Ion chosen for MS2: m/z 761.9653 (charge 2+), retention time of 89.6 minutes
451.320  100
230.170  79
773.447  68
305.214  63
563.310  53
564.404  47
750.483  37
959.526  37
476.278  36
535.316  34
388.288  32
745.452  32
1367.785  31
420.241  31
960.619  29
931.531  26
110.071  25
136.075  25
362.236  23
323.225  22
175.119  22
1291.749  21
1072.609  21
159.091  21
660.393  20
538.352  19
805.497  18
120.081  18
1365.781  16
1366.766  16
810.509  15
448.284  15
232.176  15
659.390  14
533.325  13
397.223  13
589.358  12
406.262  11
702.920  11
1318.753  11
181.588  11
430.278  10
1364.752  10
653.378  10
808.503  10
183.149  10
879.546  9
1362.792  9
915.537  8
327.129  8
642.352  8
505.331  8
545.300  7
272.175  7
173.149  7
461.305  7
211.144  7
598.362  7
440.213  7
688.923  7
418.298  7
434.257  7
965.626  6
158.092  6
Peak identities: y1 (451.320); y2 (564.404); y3 (750.483); y5 (960.619); b1 (362.236); b2 (476.278); b3 (563.310); b5 (773.447); b6 (959.526); b7 (1072.609); b3-H2O (545.300); b4-H2O (642.352); a2 (448.284); a3 (535.316); a5 (745.452); a6 (931.531); internal PLW (397.223); imm. W (159.091); whole tag (305.214)
Peptide matches:
- (tmtpro)-GNSPLWLK(tmtpro) (99%)
Chemical formula: C59[13C]14H117N13[15N]4O17
Calculated mass: 1521.9164 Da
Bond coverage: 6 of 7
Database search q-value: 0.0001
From protein: Protein sidekick-2 (Sdk2, Q6V4S5)
Measured neutral mass: 1521.916 Da
Residues the ladder does not order: P4-L5
Likely also present: (tmtpro)-DIK(tmtpro)PDNLLLDSK(tmtpro) [z=3] - b2 (533.325); y2 (538.352); y3 (653.378); y5 (879.546); b3 (965.626); b6 (1291.749); y9 (1318.753)

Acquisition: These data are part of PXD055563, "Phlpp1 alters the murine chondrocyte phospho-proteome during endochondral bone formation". Organism of origin: Mus musculus. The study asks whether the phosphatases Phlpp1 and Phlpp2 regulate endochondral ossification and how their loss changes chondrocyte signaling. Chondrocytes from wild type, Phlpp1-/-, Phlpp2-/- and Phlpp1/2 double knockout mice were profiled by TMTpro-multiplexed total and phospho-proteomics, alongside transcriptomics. The proteins had been digested by trypsin. The data come from Orbitrap Fusion Lumos.